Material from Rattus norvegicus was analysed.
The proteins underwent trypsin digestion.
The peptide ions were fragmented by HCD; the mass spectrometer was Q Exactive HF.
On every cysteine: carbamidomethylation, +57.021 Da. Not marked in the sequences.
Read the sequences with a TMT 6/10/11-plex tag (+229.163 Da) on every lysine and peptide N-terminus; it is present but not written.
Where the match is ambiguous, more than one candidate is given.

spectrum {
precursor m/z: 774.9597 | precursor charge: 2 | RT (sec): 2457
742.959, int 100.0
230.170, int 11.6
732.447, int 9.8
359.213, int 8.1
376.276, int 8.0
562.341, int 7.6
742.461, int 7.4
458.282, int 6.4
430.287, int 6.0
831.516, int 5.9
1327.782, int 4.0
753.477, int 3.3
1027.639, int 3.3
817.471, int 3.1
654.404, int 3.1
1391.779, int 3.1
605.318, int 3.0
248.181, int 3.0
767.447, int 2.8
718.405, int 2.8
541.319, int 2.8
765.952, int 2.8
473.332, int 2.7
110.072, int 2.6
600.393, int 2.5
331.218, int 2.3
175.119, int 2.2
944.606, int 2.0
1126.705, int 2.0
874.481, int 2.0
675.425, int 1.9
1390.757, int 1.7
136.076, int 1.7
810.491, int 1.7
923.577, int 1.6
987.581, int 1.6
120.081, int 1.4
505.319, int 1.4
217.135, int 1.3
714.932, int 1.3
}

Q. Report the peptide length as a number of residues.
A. Peptide length = 10 residues.

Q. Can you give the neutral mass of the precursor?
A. From (m/z − 1.00728) × 2 we get 1547.905 Da.

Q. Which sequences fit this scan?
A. EVM[Oxidation]IVGIGEK
ID confidence: near certain

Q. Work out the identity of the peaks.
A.
376.276: y1+
505.319: y2+
562.341: y3+
675.425: y4+
732.447: y5+
831.516: y6+
944.606: y7+
359.213: b1+
458.282: b2+
605.318: b3+
718.405: b4+
817.471: b5+
987.581: b7+
1027.639: y8-CH4SO+
1126.705: y9-CH4SO+
541.319: b3-CH4SO+
654.404: b4-CH4SO+
753.477: b5-CH4SO+
810.491: b6-CH4SO+
923.577: b7-CH4SO+
331.218: a1+
430.287: a2+
742.959: parent-CH4SO++
765.952: parent-H2O++
230.170: tag ion

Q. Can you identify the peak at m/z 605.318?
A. That peak, m/z 605.318, is b3+: the first 3 residues (EVM), charge 1+.

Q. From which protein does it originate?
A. ATP synthase F(1) complex subunit gamma, mitochondrial (Atp5f1c, P35435), residues 102 to 111; it is shared, with other genes numbering 1.

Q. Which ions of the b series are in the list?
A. b1, b2, b3, b4, b5 and b7.